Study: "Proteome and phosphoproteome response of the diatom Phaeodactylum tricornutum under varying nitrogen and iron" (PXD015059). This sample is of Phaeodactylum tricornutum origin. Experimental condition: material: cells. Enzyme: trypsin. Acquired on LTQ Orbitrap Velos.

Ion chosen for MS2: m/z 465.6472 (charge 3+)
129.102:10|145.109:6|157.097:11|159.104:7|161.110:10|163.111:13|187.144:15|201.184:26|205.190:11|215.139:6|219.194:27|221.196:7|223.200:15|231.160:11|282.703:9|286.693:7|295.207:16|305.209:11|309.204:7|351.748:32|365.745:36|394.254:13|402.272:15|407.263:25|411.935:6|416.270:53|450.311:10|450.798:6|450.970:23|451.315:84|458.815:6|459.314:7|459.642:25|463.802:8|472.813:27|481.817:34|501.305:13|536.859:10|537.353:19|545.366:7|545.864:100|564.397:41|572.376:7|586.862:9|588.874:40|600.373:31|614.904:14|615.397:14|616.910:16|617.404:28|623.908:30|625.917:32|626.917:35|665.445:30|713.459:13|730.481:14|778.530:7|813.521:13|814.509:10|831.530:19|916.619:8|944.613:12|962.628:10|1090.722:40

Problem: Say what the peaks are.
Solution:
129.102	int. GV-CO
157.097	int. GV
187.144	int. LT-CO
215.139	int. LT
231.160	b1(2+)
282.703	y2(2+)
305.209	cleaved tag
309.204	b3(2+)
365.745	b4(2+)
407.263	b5-H2O(2+)
416.270	b5(2+)
451.315	y1
459.642	parent-H2O(3+)
463.802	b6-H2O(2+)
472.813	b6(2+)
501.305	b2-NH3
564.397	y2
600.373	b3-NH3
617.404	b3
665.445	y3
713.459	b4-NH3
730.481	b4
778.530	y4
813.521	b5-H2O
814.509	b5-NH3
831.530	b5
916.619	a6
944.613	b6

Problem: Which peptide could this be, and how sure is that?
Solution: (itraq8)-RGVLTLK(itraq8) (prob. 98%)

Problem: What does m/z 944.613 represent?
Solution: m/z 944.613 corresponds to b6, i.e. the first 6 residues (RGVLTL), charge 1+.

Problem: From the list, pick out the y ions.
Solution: y1, y2, y3 and y4.